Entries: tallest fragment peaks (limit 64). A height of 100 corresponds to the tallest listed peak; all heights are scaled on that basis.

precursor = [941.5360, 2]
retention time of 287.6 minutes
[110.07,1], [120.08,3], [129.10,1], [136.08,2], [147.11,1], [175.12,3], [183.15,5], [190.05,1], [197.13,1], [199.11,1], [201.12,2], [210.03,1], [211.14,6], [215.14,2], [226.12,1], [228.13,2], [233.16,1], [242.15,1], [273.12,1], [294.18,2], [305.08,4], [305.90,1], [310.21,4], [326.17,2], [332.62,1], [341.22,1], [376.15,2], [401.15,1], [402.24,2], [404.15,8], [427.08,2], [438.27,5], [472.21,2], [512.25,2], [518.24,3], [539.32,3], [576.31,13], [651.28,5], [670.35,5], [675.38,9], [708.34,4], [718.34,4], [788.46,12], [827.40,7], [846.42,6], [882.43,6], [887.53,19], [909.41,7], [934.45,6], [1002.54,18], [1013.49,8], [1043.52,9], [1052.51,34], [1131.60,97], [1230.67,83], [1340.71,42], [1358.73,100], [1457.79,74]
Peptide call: ITPIVQVEDVLVSSGGIR
Posterior probability: 99%
Backbone bonds with an ion: 12 of 17; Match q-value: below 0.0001; Observed mass: 1881.057 Da; Order not fixed by the main ion series: I1-T2, P3-I4, G15-I17
Peaks accounted for: 1358.73: y13; 1131.60: y11; 1230.67: y12; 1457.79: y14; 1340.71: y13-H2O; 887.53: y9; 1002.54: y10; 576.31: y6; 788.46: y8; 675.38: y7; 211.14: int(PI); 438.27: int(PIVQ); 183.15: int(PI-CO); 310.21: int(PIV); 175.12: y1; 294.18: b3-H2O; 402.24: y4; 215.14: b2; 228.13: int(VQ); 197.13: b2-H2O; 199.11: int(TP)

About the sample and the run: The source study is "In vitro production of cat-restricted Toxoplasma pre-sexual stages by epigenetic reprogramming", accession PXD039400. Organisms in this study: Homo sapiens and Toxoplasma gondii RH. Recorded for this sample: strain: RH AP2XII-1 mAID / AP2XI-2 mAID; material: infected human foreskin fibroblast cells; genotype: AP2XII-1 and AP2XI-2 conditional double knockdown (auxin-inducible degron); treatment: indole-3-acetic acid (AP2 depletion); time: 48 h; medium: DMEM with 10% fetal bovine serum. The digest was prepared with trypsin. The experiment used Q Exactive HF as its mass spectrometer.